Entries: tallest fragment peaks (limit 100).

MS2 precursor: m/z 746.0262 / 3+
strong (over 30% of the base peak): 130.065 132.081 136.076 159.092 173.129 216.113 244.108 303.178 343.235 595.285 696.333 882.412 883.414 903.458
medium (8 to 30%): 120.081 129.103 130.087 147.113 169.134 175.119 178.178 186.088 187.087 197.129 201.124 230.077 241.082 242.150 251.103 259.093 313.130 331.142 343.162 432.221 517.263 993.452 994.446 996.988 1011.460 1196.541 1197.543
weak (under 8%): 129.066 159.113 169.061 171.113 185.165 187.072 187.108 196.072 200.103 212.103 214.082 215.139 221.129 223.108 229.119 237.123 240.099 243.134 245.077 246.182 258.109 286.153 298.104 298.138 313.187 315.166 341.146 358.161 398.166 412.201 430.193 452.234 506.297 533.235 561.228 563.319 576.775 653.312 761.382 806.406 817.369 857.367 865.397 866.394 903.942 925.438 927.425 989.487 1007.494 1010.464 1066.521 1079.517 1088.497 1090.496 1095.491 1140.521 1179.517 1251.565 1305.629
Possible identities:
- GWSVLQADKYYPNEGYPVK, carrying a sodium ion in place of a proton (+21.982 Da) at an undetermined site: 90%
Precursor neutral mass: 2235.057 Da
Fragment matches: 129.103 y1-H2O, 130.087 y1-NH3, 136.076 imm Y, 147.113 y1, 159.092 imm W, 216.113 a2, 244.108 b2, 246.182 y2, 313.130 b3-H2O, 313.187 LQA internal, 331.142 b3, 341.146 PNE internal, 343.235 y3, 398.166 PNEG internal, 412.201 b4-H2O, 452.234 y8 2+, 506.297 y4, 561.228 PNEGY internal, 563.319 y5, 576.775 b10-H2O 2+, 806.406 y7, 903.458 y8, 903.942 y15 2+, 989.487 b9-H2O, 996.988 y17 2+, 1007.494 b9, 1066.521 y9

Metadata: The digestion used trypsin. Recorded with HCD fragmentation (instrument: Orbitrap Fusion Lumos).